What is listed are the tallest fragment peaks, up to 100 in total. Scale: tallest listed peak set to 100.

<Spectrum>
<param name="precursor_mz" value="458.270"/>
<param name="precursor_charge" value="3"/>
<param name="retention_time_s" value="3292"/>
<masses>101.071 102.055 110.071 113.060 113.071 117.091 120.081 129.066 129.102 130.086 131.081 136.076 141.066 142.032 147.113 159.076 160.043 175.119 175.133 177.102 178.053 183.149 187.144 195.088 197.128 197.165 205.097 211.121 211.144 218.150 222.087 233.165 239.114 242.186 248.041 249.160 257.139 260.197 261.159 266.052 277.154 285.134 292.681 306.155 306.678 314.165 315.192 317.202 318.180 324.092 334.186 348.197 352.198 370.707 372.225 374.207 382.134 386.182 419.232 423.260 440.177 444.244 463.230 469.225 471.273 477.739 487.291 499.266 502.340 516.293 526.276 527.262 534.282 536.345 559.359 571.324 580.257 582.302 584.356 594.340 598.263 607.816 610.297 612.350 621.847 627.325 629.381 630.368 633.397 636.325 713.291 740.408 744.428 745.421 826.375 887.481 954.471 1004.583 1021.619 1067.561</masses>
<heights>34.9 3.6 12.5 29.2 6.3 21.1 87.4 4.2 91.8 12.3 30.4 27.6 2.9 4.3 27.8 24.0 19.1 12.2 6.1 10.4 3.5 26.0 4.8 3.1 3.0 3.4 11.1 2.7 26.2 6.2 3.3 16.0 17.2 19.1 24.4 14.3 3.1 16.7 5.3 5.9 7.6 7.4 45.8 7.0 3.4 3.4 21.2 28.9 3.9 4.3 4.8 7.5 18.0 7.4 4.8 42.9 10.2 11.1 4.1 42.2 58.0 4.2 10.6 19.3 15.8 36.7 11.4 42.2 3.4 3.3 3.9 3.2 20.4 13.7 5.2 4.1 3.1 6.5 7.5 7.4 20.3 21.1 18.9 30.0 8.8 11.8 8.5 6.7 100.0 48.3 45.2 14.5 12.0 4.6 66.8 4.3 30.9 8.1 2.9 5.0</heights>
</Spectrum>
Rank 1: LTHFLQPIYLK
Confidence: 0.99
Mods: none
Monoisotopic mass: 1371.7915 Da
Matched intensity: 45%
Bonds covered: 8 of 10
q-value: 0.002
Protein match: Double-stranded RNA-specific adenosine deaminase (ADAR, P55265)
Species: Homo sapiens
Measured neutral mass: 1371.788 Da
Cleavage: one end was not made by the enzyme
Stretches of unproven order: L1-H3
Peak annotations:
  101.071 imm(Q)
  110.071 imm(H)
  120.081 imm(F)
  129.102 y1-H2O
  130.086 y1-NH3
  136.076 imm(Y)
  147.113 y1
  187.144 a2
  197.128 b2-H2O
  242.186 y2-H2O
  260.197 y2
  306.678 b5++
  317.202 y5++
  334.186 b3-H2O
  352.198 b3
  370.707 b6++
  374.207 PIY internal
  386.182 THF internal
  419.232 b7++
  423.260 y3
  471.273 a4
  487.291 PIYL internal
  499.266 b4
  526.276 HFLQ internal
  536.345 y4
  571.324 y9-NH3++
  584.356 a5
  594.340 b5-H2O
  612.350 b5
  621.847 y10-NH3++
  633.397 y5
  740.408 b6
  744.428 y6-NH3
  1004.583 y8-NH3

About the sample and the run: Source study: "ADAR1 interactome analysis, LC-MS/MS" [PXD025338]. organism=Homo sapiens. Conditions of this sample: strain: HEK-293T; material: cells. The protease here was trypsin. Which instrument and fragmentation? Q Exactive and HCD.